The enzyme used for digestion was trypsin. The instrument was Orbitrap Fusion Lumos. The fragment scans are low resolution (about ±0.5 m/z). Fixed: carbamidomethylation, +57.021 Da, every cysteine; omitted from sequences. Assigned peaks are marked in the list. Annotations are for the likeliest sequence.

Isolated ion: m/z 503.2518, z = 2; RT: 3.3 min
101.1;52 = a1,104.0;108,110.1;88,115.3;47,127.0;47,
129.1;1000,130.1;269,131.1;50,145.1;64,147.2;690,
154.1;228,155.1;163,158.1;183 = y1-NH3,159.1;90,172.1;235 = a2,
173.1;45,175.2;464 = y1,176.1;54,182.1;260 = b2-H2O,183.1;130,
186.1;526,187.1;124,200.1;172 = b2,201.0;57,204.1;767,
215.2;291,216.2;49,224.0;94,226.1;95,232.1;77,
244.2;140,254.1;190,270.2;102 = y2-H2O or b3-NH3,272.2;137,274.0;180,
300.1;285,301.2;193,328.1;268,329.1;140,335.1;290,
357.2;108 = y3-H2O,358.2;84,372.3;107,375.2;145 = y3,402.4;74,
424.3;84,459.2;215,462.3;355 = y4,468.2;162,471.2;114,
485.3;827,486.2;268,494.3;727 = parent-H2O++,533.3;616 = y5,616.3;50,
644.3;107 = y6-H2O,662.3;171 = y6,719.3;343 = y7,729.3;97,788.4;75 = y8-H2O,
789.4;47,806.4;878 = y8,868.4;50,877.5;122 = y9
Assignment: QASGEASSLR
Assignment confidence: 99%
Other possibilities: n/a
Mods: none
Theoretical neutral mass: 1004.4887 Da
Mass error: +0.4 ppm
Matched intensity: 36%
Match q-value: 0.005
Neutral mass: 1004.489 Da
Residues the ladder does not order: S8-L9